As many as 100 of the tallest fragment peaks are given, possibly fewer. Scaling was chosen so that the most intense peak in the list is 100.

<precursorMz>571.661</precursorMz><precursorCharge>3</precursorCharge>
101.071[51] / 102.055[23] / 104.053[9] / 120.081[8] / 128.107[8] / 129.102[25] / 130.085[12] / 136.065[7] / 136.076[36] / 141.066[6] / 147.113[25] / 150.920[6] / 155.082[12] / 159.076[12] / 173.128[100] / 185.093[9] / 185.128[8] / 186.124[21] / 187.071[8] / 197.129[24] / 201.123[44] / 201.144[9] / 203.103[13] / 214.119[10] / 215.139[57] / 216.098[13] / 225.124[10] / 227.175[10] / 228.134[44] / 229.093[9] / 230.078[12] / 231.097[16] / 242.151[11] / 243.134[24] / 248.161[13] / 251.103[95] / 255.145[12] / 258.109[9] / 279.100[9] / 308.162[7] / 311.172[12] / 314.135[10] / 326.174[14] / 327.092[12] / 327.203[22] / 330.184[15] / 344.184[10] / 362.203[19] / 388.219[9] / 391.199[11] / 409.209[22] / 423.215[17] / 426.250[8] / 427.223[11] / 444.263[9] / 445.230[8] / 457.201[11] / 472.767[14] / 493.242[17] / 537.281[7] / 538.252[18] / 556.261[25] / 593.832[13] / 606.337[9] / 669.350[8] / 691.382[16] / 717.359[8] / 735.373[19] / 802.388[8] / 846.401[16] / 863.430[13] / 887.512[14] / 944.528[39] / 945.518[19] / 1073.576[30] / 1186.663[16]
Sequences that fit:
1. TVLNVIEGPVFRPGSK: 99%
Theoretical neutral mass: 1711.9621 Da
Matched intensity: 31%
From protein: Desmoglein-1 (DSG1, Q02413)
Protein's organism: Homo sapiens
Measured neutral mass: 1711.961 Da
Peptide ends: one end was not made by the enzyme
Annotation:
102.055 imm(E)
120.081 imm(F)
129.102 y1-H2O+
130.085 y1-NH3+
147.113 y1+
173.128 a2+
201.123 b2+
327.203 internal VLN
388.219 y4+
444.263 y8++
472.767 y9++
537.281 y10++
593.832 y11++
691.382 y6+
887.512 y8+
944.528 y9+
1073.576 y10+
1186.663 y11+

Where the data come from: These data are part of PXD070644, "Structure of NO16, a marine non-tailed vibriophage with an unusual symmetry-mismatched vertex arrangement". Species listed for the study: Vibrio anguillarum and Elsinorevirus NO16. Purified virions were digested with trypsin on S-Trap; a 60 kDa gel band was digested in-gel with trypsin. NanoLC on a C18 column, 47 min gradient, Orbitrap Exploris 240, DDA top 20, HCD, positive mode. Peptides were generated by digestion with trypsin. Acquisition details: instrument Orbitrap Exploris 240, fragmentation HCD.